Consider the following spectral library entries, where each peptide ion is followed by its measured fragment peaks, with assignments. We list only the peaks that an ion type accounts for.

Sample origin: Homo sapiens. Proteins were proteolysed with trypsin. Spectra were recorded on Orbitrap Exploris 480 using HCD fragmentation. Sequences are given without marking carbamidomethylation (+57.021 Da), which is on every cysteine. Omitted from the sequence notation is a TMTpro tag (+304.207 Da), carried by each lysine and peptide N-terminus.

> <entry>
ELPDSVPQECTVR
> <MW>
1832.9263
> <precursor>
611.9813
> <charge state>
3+
158.09|3 [y(1)-NH3]
175.12|17 [y(1)]
185.09|2 [internal PD-CO]
198.12|5 [internal PQ-CO]
201.12|2 [internal TV]
213.09|13 [internal PD]
226.12|13 [internal PQ]
257.16|2 [y(2)-NH3]
274.19|3 [y(2)]
282.11|20 [internal PDS-H2O]
300.12|6 [internal PDS]
305.21|9 [cleaved tag]
355.16|5 [internal PQE]
375.23|4 [y(3)]
387.68|3 [y(6)-H2O²⁺]
406.26|4 [a(1)]
434.26|35 [b(1)]
436.70|6 [y(7)-NH3²⁺]
445.21|19 [y(7)²⁺]
518.24|2 [y(4)-NH3]
519.35|7 [a(2)]
529.33|2 [b(2)-H2O]
535.26|11 [y(4)]
547.34|72 [b(2)]
646.30|2 [y(5)-H2O]
664.31|23 [y(5)]
759.42|32 [b(4)]
774.36|2 [y(6)-H2O]
775.34|9 [y(6)-NH3]
792.37|26 [y(6)]
818.46|6 [a(5)]
828.44|31 [b(5)-H2O]
846.45|33 [b(5)]
871.40|2 [y(7)-H2O]
872.39|5 [y(7)-NH3]
889.42|100 [y(7)]
917.52|5 [a(6)]
927.51|3 [b(6)-H2O]
945.52|4 [b(6)]
Match confidence: high

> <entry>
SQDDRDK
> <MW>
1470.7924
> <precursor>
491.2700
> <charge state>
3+
112.09|13 [imm R-NH3]
305.21|40 [cleaved tag]
361.73|47 [y(3)²⁺]
392.25|22 [b(1)]
419.24|100 [y(4)²⁺]
451.32|36 [y(1)]
511.25|10 [b(6)²⁺]
520.30|16 [b(2)]
566.35|27 [y(2)]
635.33|89 [b(3)]
750.36|25 [b(4)]
Match confidence: high

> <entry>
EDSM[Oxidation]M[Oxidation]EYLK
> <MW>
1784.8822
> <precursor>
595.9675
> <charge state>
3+
136.08|51 [imm Y]
259.07|6 [internal M[Oxidation]E-H2O]
277.08|16 [internal M[Oxidation]E]
305.21|27 [cleaved tag]
434.26|11 [b(1)]
451.32|100 [y(1)]
549.28|26 [b(2)]
564.40|56 [y(2)]
618.30|33 [b(3)-H2O]
636.32|40 [b(3)]
719.35|11 [b(4)-CH4SO]
727.47|27 [y(3)]
765.34|7 [b(4)-H2O]
783.35|66 [b(4)]
838.50|7 [y(4)-H2O]
856.50|9 [y(4)]
930.38|8 [b(5)]
995.43|7 [b(6)-CH4SO]
1059.43|11 [b(6)]
Match confidence: high

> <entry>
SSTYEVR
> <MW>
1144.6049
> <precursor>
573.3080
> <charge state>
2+
112.09|7 [imm R-NH3]
136.08|22 [imm Y]
157.11|5 [y(1)-H2O]
158.09|14 [y(1)-NH3]
175.12|71 [y(1)]
257.16|12 [y(2)-NH3]
274.19|100 [y(2)]
305.21|6 [cleaved tag]
392.25|8 [b(1)]
403.23|3 [y(3)]
479.28|6 [b(2)]
481.19|4 [internal STYE]
549.27|4 [y(4)-NH3]
552.33|3 [a(3)]
562.31|11 [b(3)-H2O]
564.30|4 [prec-H2O²⁺]
566.29|6 [y(4)]
580.32|22 [b(3)]
667.34|5 [y(5)]
715.39|8 [a(4)]
725.38|5 [b(4)-H2O]
743.39|25 [b(4)]
754.37|6 [y(6)]
844.43|10 [a(5)]
872.43|54 [b(5)]
Match confidence: high

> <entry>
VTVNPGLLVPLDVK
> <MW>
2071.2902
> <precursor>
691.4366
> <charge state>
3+
155.08|19 [internal PG]
183.15|15 [internal PL-CO]
211.14|5 [internal PL]
212.10|6 [internal NP]
214.12|3 [internal VN]
268.16|14 [internal PGL]
269.12|4 [internal NPG]
305.21|9 [cleaved tag]
326.17|11 [internal PLD]
381.25|3 [internal PGLL]
404.28|8 [b(1)]
425.24|3 [internal VPLD]
438.28|8 [y(5)²⁺]
451.32|40 [y(1)]
487.32|2 [b(2)-H2O]
505.33|11 [b(2)]
550.39|21 [y(2)]
604.40|23 [b(3)]
665.41|24 [y(3)]
718.44|100 [b(4)]
778.50|11 [y(4)]
855.49|3 [b(6)-NH3]
872.51|51 [b(6)]
875.55|79 [y(5)]
957.60|3 [a(7)]
974.62|4 [y(6)]
985.60|24 [b(7)]
1098.68|8 [b(8)]
1197.75|3 [b(9)]
Match confidence: high

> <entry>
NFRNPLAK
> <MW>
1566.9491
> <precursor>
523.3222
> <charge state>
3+
120.08|32 [imm F]
305.21|73 [cleaved tag]
361.72|38 [b(3)²⁺]
410.22|22 [b(4)-NH3²⁺]
418.74|18 [b(4)²⁺]
419.26|29 [b(1)]
451.32|79 [y(1)]
635.44|22 [y(3)]
704.41|100 [b(3)-H2O]
722.42|11 [b(3)]
732.49|57 [y(4)]
819.44|59 [b(4)-NH3]
846.53|13 [y(5)]
1117.64|13 [b(7)]
Match confidence: high